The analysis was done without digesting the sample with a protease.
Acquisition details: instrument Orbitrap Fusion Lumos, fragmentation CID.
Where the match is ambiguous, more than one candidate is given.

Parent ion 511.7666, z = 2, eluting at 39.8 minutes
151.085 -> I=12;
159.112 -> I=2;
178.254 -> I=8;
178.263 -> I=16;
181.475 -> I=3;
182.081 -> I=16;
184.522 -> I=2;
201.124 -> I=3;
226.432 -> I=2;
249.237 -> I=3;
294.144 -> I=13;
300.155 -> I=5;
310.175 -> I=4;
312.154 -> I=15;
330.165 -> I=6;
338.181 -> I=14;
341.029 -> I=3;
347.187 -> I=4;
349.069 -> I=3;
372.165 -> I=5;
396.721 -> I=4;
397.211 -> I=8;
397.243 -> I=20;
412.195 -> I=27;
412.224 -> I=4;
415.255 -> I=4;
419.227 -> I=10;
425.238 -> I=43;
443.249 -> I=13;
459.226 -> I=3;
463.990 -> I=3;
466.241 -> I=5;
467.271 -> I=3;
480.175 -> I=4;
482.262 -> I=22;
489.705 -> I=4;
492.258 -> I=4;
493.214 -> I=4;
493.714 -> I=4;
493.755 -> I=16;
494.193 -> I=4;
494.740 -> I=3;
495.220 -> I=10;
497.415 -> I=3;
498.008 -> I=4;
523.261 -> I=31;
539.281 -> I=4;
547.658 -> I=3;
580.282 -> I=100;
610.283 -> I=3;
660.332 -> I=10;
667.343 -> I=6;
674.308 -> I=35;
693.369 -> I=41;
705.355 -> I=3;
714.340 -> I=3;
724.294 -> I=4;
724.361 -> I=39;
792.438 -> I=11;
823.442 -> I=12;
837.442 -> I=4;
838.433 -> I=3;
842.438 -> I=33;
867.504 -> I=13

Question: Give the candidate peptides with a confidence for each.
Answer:
1) ETVLGGQRY (prob. 0.99)

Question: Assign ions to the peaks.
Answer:
182.081 → y1
338.181 → y2
466.241 → y3
523.261 → y4
580.282 → y5
693.369 → y6
347.187 → y6++
792.438 → y7
396.721 → y7++
330.165 → b3
443.249 → b4
312.154 → b3-H2O
425.238 → b4-H2O
482.262 → b5-H2O
539.281 → b6-H2O
667.343 → b7-H2O
823.442 → b8-H2O
412.224 → b8-H2O++
415.255 → a4
201.124 → int. TV
Likely also present: DAIGGNVSKY (2+, m/z 512.26): b3 300.155, y2 310.175, b8 714.340, y7 724.361, y8 837.442, b9 842.438